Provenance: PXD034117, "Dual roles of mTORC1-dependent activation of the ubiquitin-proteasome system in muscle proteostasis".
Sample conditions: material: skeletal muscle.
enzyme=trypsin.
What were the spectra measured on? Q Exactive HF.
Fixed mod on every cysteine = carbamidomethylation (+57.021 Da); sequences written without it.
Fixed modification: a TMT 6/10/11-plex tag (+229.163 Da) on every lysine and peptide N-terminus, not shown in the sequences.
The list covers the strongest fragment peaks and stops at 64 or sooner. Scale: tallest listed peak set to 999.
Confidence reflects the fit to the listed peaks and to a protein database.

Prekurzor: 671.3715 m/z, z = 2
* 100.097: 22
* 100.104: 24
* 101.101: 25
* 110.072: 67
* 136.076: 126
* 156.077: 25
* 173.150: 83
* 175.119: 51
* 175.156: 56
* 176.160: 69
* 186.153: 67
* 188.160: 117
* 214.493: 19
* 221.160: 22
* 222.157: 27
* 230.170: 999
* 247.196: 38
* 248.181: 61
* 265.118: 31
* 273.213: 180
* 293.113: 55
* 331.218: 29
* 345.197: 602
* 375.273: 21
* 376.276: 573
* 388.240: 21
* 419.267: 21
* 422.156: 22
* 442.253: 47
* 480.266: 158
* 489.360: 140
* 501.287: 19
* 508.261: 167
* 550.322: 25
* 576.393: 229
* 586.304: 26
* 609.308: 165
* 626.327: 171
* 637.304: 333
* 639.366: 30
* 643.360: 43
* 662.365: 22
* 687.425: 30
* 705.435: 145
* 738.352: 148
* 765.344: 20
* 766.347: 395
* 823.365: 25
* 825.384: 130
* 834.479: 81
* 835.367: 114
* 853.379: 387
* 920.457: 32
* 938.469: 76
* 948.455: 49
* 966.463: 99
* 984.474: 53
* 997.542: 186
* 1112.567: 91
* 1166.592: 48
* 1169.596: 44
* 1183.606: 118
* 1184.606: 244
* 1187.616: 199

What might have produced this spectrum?
DYEESIK, 99%

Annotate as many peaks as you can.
{"376.28": "y(1)+", "489.36": "y(2)+", "576.39": "y(3)+", "705.44": "y(4)+", "834.48": "y(5)+", "997.54": "y(6)+", "345.20": "b(1)+", "508.26": "b(2)+", "637.30": "b(3)+", "766.35": "b(4)+", "853.38": "b(5)+", "966.46": "b(6)+", "687.43": "y(4)-H2O+", "835.37": "b(5)-H2O+", "948.46": "b(6)-H2O+", "480.27": "a(2)+", "609.31": "a(3)+", "738.35": "a(4)+", "825.38": "a(5)+", "938.47": "a(6)+", "662.37": "prec-H2O++", "265.12": "YE-CO internal", "293.11": "YE internal", "422.16": "YEE internal", "136.08": "Imm-Y", "230.17": "intact tag"}

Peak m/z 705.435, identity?
m/z 705.435: y(4)+, the last 4 residues (ESIK), charge 1+.

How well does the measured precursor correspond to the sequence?
The theoretical m/z is 671.3687, which gives an error of +4.1 ppm.

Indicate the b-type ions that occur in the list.
b1, b2, b3, b4, b5 and b6.